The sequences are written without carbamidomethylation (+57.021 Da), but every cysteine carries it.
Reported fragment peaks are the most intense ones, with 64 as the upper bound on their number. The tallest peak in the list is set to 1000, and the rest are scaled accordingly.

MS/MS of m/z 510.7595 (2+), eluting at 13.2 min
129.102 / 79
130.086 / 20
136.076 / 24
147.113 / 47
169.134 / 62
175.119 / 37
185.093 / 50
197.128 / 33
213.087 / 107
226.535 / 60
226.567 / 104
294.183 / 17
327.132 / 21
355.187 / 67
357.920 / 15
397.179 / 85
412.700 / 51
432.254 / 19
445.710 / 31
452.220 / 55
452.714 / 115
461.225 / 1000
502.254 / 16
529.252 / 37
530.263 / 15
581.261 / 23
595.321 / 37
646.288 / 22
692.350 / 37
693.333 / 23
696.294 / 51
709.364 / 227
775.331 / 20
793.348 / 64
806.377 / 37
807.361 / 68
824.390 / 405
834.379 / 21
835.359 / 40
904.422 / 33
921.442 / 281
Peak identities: 147.113 y1 +K | 432.254 y3 +RE | 595.321 y4 +Y | 709.364 y5 +N | 355.187 y5++ | 824.390 y6 +D | 412.700 y6++ | 921.442 y7 +P | 461.225 y7++ | 197.128 b2 +VP | 129.102 y1-H2O | 130.086 y1-NH3 | 806.377 y6-H2O | 807.361 y6-NH3 | 904.422 y7-NH3 | 452.220 y7-H2O++ | 452.714 y7-NH3++ | 169.134 a2 | 185.093 internal PD-CO | 213.087 internal PD | 327.132 internal PDN | 136.076 Imm-Y
Proposed sequence: VPDNYREK
Conf.: confident, 99%
Elemental formula: C44H69N13O15; Calculated mass: 1019.5036 Da; Mass error: +0.8 ppm; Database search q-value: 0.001; Source protein: Probable glycine dehydrogenase (decarboxylating) subunit 1 (gcvPA, A0ABX5QQR5); Residues: 386-393; Precursor neutral mass: 1019.504 Da; Order not fixed by the main ion series: R6-E7

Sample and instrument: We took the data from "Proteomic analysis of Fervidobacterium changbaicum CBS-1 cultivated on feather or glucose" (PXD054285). Origin (species): Fervidobacterium changbaicum. Sample conditions: strain: CBS-1; genome: CP026721. Proteolysis was carried out with trypsin. Source instrument: Orbitrap Exploris 480.